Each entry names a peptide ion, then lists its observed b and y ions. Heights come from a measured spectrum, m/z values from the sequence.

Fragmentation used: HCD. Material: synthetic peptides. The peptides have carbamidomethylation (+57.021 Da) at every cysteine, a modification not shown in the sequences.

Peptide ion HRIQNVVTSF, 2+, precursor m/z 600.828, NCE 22
166.086; 180 y1 | 253.118; 480 y2 | 294.167; 60 b2 | 325.180; 20 b5++ | 354.166; 400 y3 | 374.714; 470 b6++ | 407.251; 30 b3 | 424.248; 749 b7++ | 453.234; 110 y4 | 474.772; 999 b8++
518.288; 509 b9++ | 535.310; 70 b4 | 552.303; 20 y5 | 649.353; 70 b5 | 666.346; 30 y6 | 748.421; 330 b6 | 847.490; 989 b7 | 907.488; 30 y8 | 948.537; 330 b8 | 1035.569; 60 b9
1063.589; 20 y9

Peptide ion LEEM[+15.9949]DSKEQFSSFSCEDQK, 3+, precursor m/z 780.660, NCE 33
147.113; 150 y1 | 243.134; 879 b2 | 275.171; 470 y2 | 372.177; 200 b3 | 390.198; 240 y3 | 457.190; 90 y7++ | 489.708; 20 b8++ | 519.241; 200 y4 | 553.737; 90 b9++ | 627.271; 20 b10++
634.239; 70 b5 | 679.272; 380 y5 | 721.271; 70 b6 | 766.304; 999 y6 | 810.354; 60 y13++ | 853.870; 160 y14++ | 911.369; 120 b15++ | 913.372; 519 y7 | 978.408; 130 b8 | 984.901; 170 y16++
1000.404; 669 y8 | 1049.422; 200 y17++ | 1087.436; 759 y9 | 1106.467; 140 b9 | 1113.944; 80 y18++ | 1234.505; 290 y10 | 1362.563; 70 y11 | 1491.606; 80 y12

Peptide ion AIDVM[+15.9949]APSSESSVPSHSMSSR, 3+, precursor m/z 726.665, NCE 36
175.119; 50 y1 | 185.128; 140 b2 | 300.155; 310 b3 | 352.661; 60 y6++ | 399.224; 30 b4 | 444.703; 80 y8++ | 480.223; 40 y4 | 567.255; 130 y5 | 704.314; 60 y6 | 732.823; 40 y14++
781.349; 110 y15++ | 791.346; 80 y7 | 816.868; 40 y16++ | 888.413; 999 b9 | 987.468; 110 y9 | 1074.500; 80 y10 | 1161.532; 140 y11 | 1290.574; 40 y12 | 1377.606; 60 y13 | 1464.638; 40 y14
1561.691; 60 y15

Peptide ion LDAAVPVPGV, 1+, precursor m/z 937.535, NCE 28
272.160; 999 y3 | 300.155; 50 b3 | 371.193; 180 b4 | 468.282; 300 y5 | 470.261; 200 b5 | 567.314; 210 b6 | 638.387; 30 y7 | 666.382; 110 b7

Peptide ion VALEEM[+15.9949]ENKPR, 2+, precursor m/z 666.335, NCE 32
171.113; 759 b2 | 175.119; 100 y1 | 272.172; 749 y2 | 284.197; 290 b3 | 395.697; 60 y6++ | 400.267; 150 y3 | 413.239; 110 b4 | 460.219; 200 y7++ | 514.310; 310 y4 | 524.740; 350 y8++
542.282; 80 b5 | 581.282; 999 y9++ | 616.801; 629 y10++ | 643.352; 310 y5 | 790.388; 340 y6 | 818.360; 50 b7 | 919.430; 589 y7 | 932.403; 20 b8 | 1048.473; 669 y8 | 1060.498; 30 b9
1161.557; 360 y9 | 1232.594; 100 y10

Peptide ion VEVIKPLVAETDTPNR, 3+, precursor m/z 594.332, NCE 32
175.119; 100 y1 | 193.611; 30 y3++ | 229.118; 999 b2 | 244.135; 30 y4++ | 289.162; 30 y2 | 328.187; 270 b3 | 352.172; 30 y6++ | 386.215; 450 y3 | 390.255; 10 b7++ | 441.271; 90 b4
475.308; 10 b9++ | 487.262; 679 y4 | 569.366; 20 b5 | 602.289; 370 y5 | 606.815; 110 y11++ | 670.862; 200 y12++ | 703.337; 490 y6 | 727.404; 40 y13++ | 776.938; 80 y14++ | 779.503; 140 b7
832.380; 250 y7 | 841.460; 50 y15++ | 878.571; 110 b8 | 903.417; 290 y8 | 949.608; 80 b9 | 1002.485; 70 y9 | 1078.651; 30 b10 | 1115.569; 20 y10 | 1212.622; 360 y11

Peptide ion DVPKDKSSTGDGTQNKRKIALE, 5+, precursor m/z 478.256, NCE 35
148.060; 999 y1 | 215.103; 414 b2 | 261.145; 191 y2 | 332.182; 32 y3 | 342.190; 32 b6++ | 400.907; 21 y10+++ | 419.914; 42 y11+++ | 429.282; 21 y7++ | 458.256; 21 y12+++ | 486.303; 74 y8++
510.946; 42 y14+++ | 550.333; 149 y9++ | 565.770; 32 b11++ | 600.857; 85 y10++ | 611.666; 32 y17+++ | 629.367; 361 y11++ | 650.008; 96 y18+++ | 683.372; 42 b6 | 686.881; 138 y12++ | 692.706; 244 y19+++
715.392; 351 y13++ | 765.915; 106 y14++ | 809.431; 74 y15++ | 852.947; 74 y16++

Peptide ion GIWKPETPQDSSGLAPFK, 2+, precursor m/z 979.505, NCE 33
147.113; 120 y1 | 171.113; 80 b2 | 294.181; 120 y2 | 357.192; 210 b3 | 391.234; 719 y3 | 462.271; 210 y4 | 575.355; 40 y5 | 582.340; 50 b5 | 624.317; 20 y12++ | 632.377; 100 y6
711.382; 50 b6 | 719.409; 70 y7 | 737.365; 130 y14++ | 801.412; 200 y15++ | 806.441; 210 y8 | 812.430; 90 b7 | 894.452; 50 y16++ | 921.468; 70 y9 | 1146.579; 460 y11 | 1152.568; 20 b10
1247.627; 180 y12 | 1376.669; 60 y13 | 1383.654; 20 b13 | 1473.722; 999 y14 | 1567.775; 50 b15 | 1601.817; 20 y15

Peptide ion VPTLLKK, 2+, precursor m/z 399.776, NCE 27
147.113; 50 y1 | 197.128; 60 b2 | 275.208; 30 y2 | 301.715; 10 y5++ | 350.242; 999 y6++ | 388.292; 40 y3 | 501.376; 60 y4 | 602.424; 220 y5 | 699.476; 330 y6

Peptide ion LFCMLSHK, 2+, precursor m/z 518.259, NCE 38
147.113; 150 y1 | 261.160; 240 b2 | 284.172; 619 y2 | 371.204; 599 y3 | 388.183; 130 y6++ | 421.190; 150 b3 | 461.717; 110 y7++ | 484.288; 350 y4 | 552.231; 10 b4 | 615.328; 500 y5
775.359; 999 y6 | 922.427; 340 y7

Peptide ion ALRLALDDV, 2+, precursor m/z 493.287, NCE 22
118.086; 360 y1 | 185.128; 100 b2 | 233.113; 609 y2 | 319.721; 30 b6++ | 341.230; 120 b3 | 348.140; 210 y3 | 377.235; 140 b7++ | 434.748; 689 b8++ | 454.314; 80 b4 | 461.224; 120 y4
525.351; 400 b5 | 532.261; 20 y5 | 638.435; 529 b6 | 645.345; 70 y6 | 753.462; 639 b7 | 801.446; 80 y7 | 868.489; 999 b8

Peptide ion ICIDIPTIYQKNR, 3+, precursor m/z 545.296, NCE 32
175.119; 40 y1 | 274.122; 360 b2 | 289.162; 40 y2 | 354.693; 50 y5++ | 387.206; 20 b3 | 411.235; 50 y6++ | 417.257; 60 y3 | 461.759; 50 y7++ | 502.233; 90 b4 | 510.285; 999 y8++
545.315; 370 y4 | 566.827; 200 y9++ | 615.317; 40 b5 | 624.341; 140 y10++ | 680.883; 150 y11++ | 708.379; 290 y5 | 760.898; 100 y12++ | 813.417; 10 b7 | 821.463; 110 y6 | 922.510; 110 y7
1019.563; 699 y8 | 1132.647; 30 y9 | 1247.674; 80 y10

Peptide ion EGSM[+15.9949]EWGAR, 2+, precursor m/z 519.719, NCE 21
175.119; 160 y1 | 187.071; 20 b2 | 246.156; 140 y2 | 274.103; 20 b3 | 303.178; 999 y3 | 383.171; 140 y6++ | 421.139; 20 b4 | 426.687; 250 y7++ | 455.198; 80 y8++ | 489.257; 709 y4
550.181; 30 b5 | 618.299; 500 y5 | 736.261; 20 b6 | 765.335; 70 y6 | 852.367; 60 y7 | 909.388; 30 y8